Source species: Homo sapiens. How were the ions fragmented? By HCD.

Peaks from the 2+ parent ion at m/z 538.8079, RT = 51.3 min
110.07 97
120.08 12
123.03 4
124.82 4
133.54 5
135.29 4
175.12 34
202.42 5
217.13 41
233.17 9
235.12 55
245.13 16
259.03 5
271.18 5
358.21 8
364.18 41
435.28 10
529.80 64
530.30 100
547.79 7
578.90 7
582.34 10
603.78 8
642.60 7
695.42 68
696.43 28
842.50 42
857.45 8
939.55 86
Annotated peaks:
m/z 530.30: p-NH3 2+
m/z 110.07: immonium H
m/z 939.55: y7
m/z 695.42: y5
m/z 529.80: p-H2O 2+
m/z 235.12: b2
m/z 842.50: y6
m/z 364.18: b3-H2O
m/z 217.13: int PF-CO
m/z 175.12: y1
m/z 245.13: int PF
m/z 120.08: immonium F
m/z 582.34: y4
m/z 435.28: y3
m/z 358.21: int PFL
m/z 271.18: y2-NH3
Best match: HPFLFFIR
Confidence: 99%
Lower-ranked matches: none
Error: +4.2 ppm
Cleavages seen: 6 of 7
Stretches of unproven order: F6-I7